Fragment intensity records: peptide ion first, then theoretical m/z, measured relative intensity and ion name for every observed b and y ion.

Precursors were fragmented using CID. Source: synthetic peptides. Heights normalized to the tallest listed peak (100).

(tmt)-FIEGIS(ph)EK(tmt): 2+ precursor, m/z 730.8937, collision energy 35
376.276 63 y1+
377.239 31 b1+
421.715 1 y5++
486.236 4 y6++
490.323 25 b2+
505.318 62 y2+
542.778 7 y7++
619.365 61 b3+
672.317 100 y3+
676.387 14 b4+
785.401 1 y4+
789.471 23 b5+
842.422 29 y5+
956.469 2 b6+
971.465 10 y6+
1084.549 9 y7+
1085.512 15 b7+

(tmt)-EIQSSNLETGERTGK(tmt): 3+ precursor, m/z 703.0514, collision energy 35
345.727 17 y4++
359.213 26 b1+
376.276 5 y1+
410.248 1 y5++
433.297 16 y2+
438.759 4 y6++
472.297 17 b2+
489.283 86 y7++
534.345 29 y3+
553.804 3 y8++
600.355 21 b3+
610.346 5 y9++
667.367 2 y10++
687.387 11 b4+
690.446 3 y4+
710.883 3 y11++
754.399 28 y12++
774.419 7 b5+
787.405 15 b12++
818.429 34 y13++
819.489 8 y5+
837.928 3 b13++
866.439 10 b14++
874.971 86 y14++
876.510 21 y6+
888.462 20 b6+
977.558 100 y7+
1001.547 13 b7+
1106.600 3 y8+
1130.589 28 b8+
1219.684 1 y9+
1231.637 3 b9+
1288.658 1 b10+
1417.701 5 b11+
1507.791 1 y12+

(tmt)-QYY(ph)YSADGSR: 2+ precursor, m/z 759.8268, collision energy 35
262.151 1 y2+
319.172 67 y3+
358.229 16 b1+
434.199 6 y4+
505.237 5 y5+
521.292 9 b2+
592.269 5 y6+
764.322 4 b3+
927.385 13 b4+
998.362 6 y8+
1014.417 5 b5+
1085.454 8 b6+
1161.425 18 y9+
1200.481 100 b7+
1257.503 4 b8+
1344.535 6 b9+

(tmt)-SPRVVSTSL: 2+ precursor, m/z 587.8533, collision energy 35
219.134 15 y2+
317.202 25 b1+
335.216 10 b4++
384.750 15 b5++
414.255 5 b2+
428.266 15 b6++
478.790 30 b7++
522.306 100 b8++
570.356 10 b3+
768.493 15 b5+
855.525 5 b6+
858.504 70 y8+
956.573 10 b7+
1043.605 5 b8+

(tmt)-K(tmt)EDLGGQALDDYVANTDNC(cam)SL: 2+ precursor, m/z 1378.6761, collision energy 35
493.208 2 y4+
587.428 19 b1+
608.234 2 y5+
709.282 4 y6+
716.471 17 b2+
743.419 24 b10++
800.933 56 b11++
823.325 8 y7+
831.498 91 b3+
882.464 36 b12++
894.362 14 y8+
931.999 24 b13++
944.582 18 b4+
967.517 20 b14++
993.431 6 y9+
1001.603 11 b5+
1024.539 38 b15++
1058.625 13 b6+
1075.062 14 b16++
1132.576 100 b17++
1156.494 19 y10+
1186.683 32 b7+
1189.597 19 b18++
1257.720 41 b8+
1269.613 17 b19++
1271.521 8 y11+
1313.129 18 b20++
1485.831 84 b10+
1499.632 1 y13+
1570.669 2 y14+
1600.858 92 b11+
1755.749 2 y16+
1763.922 28 b12+
1812.771 4 y17+
1862.990 59 b13+
1925.854 10 y18+
1934.027 32 b14+

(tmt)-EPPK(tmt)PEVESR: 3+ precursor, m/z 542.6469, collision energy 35
175.119 3 y1+
262.151 32 y2+
358.682 2 y6++
359.213 28 b1+
455.792 17 b4++
456.266 12 b2+
490.262 9 y4+
504.318 4 b5++
553.318 1 b3+
568.839 23 b6++
585.838 6 y8++
618.374 13 b7++
619.305 2 y5+
634.364 80 y9++
682.895 100 b8++
716.357 7 y6+
726.411 9 b9++
910.576 1 b4+
1007.629 3 b5+

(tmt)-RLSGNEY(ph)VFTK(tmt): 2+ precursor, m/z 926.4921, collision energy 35
376.276 8 y1+
386.271 8 b1+
477.323 6 y2+
499.355 5 b2+
586.387 4 b3+
624.392 9 y3+
643.409 2 b4+
723.460 5 y4+
757.452 6 b5+
886.494 100 b6+
966.490 9 y5+
1095.532 1 y6+
1129.524 3 b7+
1209.575 2 y7+
1228.593 6 b8+
1266.597 9 y8+
1353.629 8 y9+
1375.661 6 b9+
1466.713 7 y10+
1476.709 2 b10+

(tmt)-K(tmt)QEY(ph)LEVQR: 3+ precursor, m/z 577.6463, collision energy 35
175.119 6 y1+
294.218 10 b1++
303.178 8 y2+
358.247 11 b2++
402.246 24 y3+
422.768 15 b3++
531.289 5 y4+
587.428 3 b1+
600.825 9 b5++
644.373 5 y5+
665.346 100 b6++
714.881 44 b7++
715.487 9 b2+
778.910 36 b8++
887.402 5 y6+
1016.445 3 y7+

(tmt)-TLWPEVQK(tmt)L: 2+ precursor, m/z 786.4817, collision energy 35
331.218 11 b1+
444.302 33 b2+
471.795 2 y6++
489.360 6 y2+
564.834 1 y7++
617.418 7 y3+
630.381 51 b3+
716.487 11 y4+
720.934 23 b8++
845.529 3 y5+
856.477 8 b5+
942.582 100 y6+
955.545 5 b6+
1083.604 4 b7+
1128.661 26 y7+
1241.745 10 y8+

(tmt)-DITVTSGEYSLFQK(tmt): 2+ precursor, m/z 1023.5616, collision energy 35
345.197 38 b1+
376.276 26 y1+
458.281 28 b2+
504.334 24 y2+
559.329 52 b3+
651.403 43 y3+
658.397 47 b4+
759.445 35 b5+
764.487 23 y4+
846.477 22 b6+
851.519 46 y5+
903.498 14 b7+
1032.541 27 b8+
1143.625 11 y7+
1195.604 27 b9+
1200.646 48 y8+
1282.636 20 b10+
1287.678 57 y9+
1388.726 100 y10+
1395.720 12 b11+
1487.794 26 y11+
1542.789 15 b12+
1588.842 34 y12+
1670.848 14 b13+
1701.926 14 y13+

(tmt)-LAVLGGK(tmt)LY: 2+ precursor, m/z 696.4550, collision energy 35
343.254 81 b1+
414.291 68 b2+
489.813 2 y7++
513.360 93 b3+
525.331 2 y8++
549.376 66 b7++
605.918 89 b8++
626.444 57 b4+
652.423 12 y3+
683.465 13 b5+
709.445 17 y4+
740.487 5 b6+
766.466 87 y5+
879.550 86 y6+
978.619 49 y7+
1049.656 100 y8+